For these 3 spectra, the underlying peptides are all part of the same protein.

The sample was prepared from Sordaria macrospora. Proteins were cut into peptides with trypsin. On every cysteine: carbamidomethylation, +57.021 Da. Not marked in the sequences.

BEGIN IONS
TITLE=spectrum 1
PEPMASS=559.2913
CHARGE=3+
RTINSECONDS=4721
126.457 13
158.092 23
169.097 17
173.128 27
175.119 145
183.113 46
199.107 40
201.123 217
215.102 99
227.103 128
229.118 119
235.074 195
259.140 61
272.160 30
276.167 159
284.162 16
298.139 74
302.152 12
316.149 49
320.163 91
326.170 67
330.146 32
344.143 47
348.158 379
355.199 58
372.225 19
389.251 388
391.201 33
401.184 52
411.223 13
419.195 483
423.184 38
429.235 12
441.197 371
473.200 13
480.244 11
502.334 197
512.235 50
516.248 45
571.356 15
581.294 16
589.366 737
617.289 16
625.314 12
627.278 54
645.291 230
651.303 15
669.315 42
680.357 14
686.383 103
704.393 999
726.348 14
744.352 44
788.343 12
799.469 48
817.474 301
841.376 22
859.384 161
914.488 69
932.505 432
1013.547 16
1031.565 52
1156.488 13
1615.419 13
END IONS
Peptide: M[+15.9949]SLAPEVDLDSLITR
ID confidence: 99%
Annotated peaks: 704.393 -> y6; 589.366 -> y5; 419.195 -> b4; 932.505 -> y8; 389.251 -> y3; 348.158 -> b3; 441.197 -> int PEVD; 817.474 -> y7; 645.291 -> b6; 201.123 -> int SL; 502.334 -> y4; 235.074 -> b2; 859.384 -> b8; 276.167 -> y2; 175.119 -> y1; 227.103 -> int PE; 229.118 -> int EV; 686.383 -> y6-H2O; 215.102 -> int VD; 320.163 -> a3; 298.139 -> int APE; 914.488 -> y8-H2O; 326.170 -> int PEV; 259.140 -> y2-NH3; 355.199 -> b4-CH4SO; 627.278 -> b6-H2O; 1031.565 -> y9; 401.184 -> b4-H2O; 316.149 -> int LDS; 799.469 -> y7-H2O; 344.143 -> int EVD; 183.113 -> int SL-H2O; 516.248 -> b5; 744.352 -> b7; 199.107 -> int PE-CO; 391.201 -> a4; 330.146 -> b3-H2O; 272.160 -> int SLA; 173.128 -> int SL-CO; 158.092 -> y1-NH3; 841.376 -> b8-H2O; 372.225 -> y3-NH3; 169.097 -> int AP; 284.162 -> b3-CH4SO; 581.294 -> b6-CH4SO; 571.356 -> y5-H2O; 726.348 -> b7-H2O; 680.357 -> b7-CH4SO; 411.223 -> int LAPE; 429.235 -> int LDSL

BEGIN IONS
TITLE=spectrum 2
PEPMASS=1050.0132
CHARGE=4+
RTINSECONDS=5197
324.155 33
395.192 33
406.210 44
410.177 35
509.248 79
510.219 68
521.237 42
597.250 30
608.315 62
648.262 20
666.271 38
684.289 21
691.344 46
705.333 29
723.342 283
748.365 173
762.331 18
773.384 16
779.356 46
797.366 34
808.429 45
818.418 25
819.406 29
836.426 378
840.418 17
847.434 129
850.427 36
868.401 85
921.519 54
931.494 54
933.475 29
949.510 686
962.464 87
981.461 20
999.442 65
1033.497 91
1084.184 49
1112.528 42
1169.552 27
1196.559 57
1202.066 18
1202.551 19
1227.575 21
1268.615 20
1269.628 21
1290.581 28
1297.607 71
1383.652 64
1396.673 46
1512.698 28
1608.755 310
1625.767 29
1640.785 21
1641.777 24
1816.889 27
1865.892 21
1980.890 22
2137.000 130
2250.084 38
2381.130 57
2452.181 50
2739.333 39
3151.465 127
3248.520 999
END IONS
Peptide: HSNAVVDILPPEADSSIAMLGVDEKPDVTYADVGGLDMQK
ID confidence: 99%
Annotated peaks: 3248.520 -> y31; 949.510 -> b9; 836.426 -> b8; 1608.755 -> y15; 723.342 -> b7; 748.365 -> y7; 2137.000 -> y20; 847.434 -> y8; 3151.465 -> y30; 1033.497 -> y10; 962.464 -> y9; 509.248 -> b5; 1297.607 -> y12; 510.219 -> int PPEAD; 608.315 -> b6; 1196.559 -> y11; 2381.130 -> y22; 931.494 -> b9-H2O; 921.519 -> a9; 2452.181 -> y23; 691.344 -> y6; 1396.673 -> y13; 808.429 -> a8; 406.210 -> y3; 521.237 -> y4; 2739.333 -> y26; 2250.084 -> y21; 410.177 -> b4; 324.155 -> int PPE; 395.192 -> int PPEA; 597.250 -> int PPEADS; 705.333 -> b7-H2O; 819.406 -> b8-NH3; 1816.889 -> b18; 818.418 -> b8-H2O; 1865.892 -> y17; 773.384 -> b15 2+

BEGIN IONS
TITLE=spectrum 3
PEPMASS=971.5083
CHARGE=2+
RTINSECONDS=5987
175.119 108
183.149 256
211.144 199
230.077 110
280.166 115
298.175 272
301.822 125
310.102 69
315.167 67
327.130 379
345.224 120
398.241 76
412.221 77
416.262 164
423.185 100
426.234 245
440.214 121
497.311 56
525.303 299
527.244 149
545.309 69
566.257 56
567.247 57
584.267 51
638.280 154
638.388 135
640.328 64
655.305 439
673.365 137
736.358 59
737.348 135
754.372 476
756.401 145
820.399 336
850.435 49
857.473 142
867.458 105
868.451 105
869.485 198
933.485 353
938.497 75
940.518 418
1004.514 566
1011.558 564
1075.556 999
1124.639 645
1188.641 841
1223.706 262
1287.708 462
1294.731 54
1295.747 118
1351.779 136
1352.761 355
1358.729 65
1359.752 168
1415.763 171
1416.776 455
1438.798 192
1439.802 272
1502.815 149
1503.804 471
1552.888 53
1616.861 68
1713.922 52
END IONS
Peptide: NDPLSGAVIAAIM[+15.9949]QEAGLR
ID confidence: 99%
Annotated peaks: 1075.556 -> y10; 1188.641 -> y11; 1124.639 -> y11-CH4SO; 1004.514 -> y9; 1011.558 -> y10-CH4SO; 754.372 -> b8; 1287.708 -> y12; 655.305 -> b7; 940.518 -> y9-CH4SO; 327.130 -> b3; 933.485 -> y8; 820.399 -> y7; 525.303 -> int PLSGAV; 298.175 -> int PLS; 1439.802 -> y15-CH4SO isotope; 1223.706 -> y12-CH4SO; 183.149 -> int PL-CO; 426.234 -> int PLSGA; 211.144 -> int PL; 869.485 -> y8-CH4SO; 1438.798 -> y15-CH4SO; 1415.763 -> y14; 416.262 -> y4; 638.280 -> b7-NH3; 1502.815 -> y15; 527.244 -> b5; 756.401 -> y7-CH4SO; 673.365 -> y6; 737.348 -> b8-NH3; 440.214 -> b4; 345.224 -> y3; 280.166 -> int PLS-H2O; 230.077 -> b2; 175.119 -> y1; 867.458 -> b9; 423.185 -> b4-NH3; 412.221 -> a4; 938.497 -> b10; 310.102 -> b3-NH3; 545.309 -> y5; 315.167 -> int SGAV; 1358.729 -> y13; 736.358 -> b8-H2O; 567.247 -> b6-NH3; 566.257 -> b6-H2O; 584.267 -> b6; 850.435 -> b9-NH3

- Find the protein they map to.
  26S proteasome regulatory subunit 6B homolog (SMACR_03700, A0A8S9A389).

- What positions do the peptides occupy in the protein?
  HSNAVVDILPPEADSSIAMLGVDEKPDVTYADVGGLDMQK (135-174), MSLAPEVDLDSLITR (353-367), NDPLSGAVIAAIMQEAGLR (368-386).

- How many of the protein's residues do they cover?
  The peptides cover 74 of the 421 residues, i.e. 18%.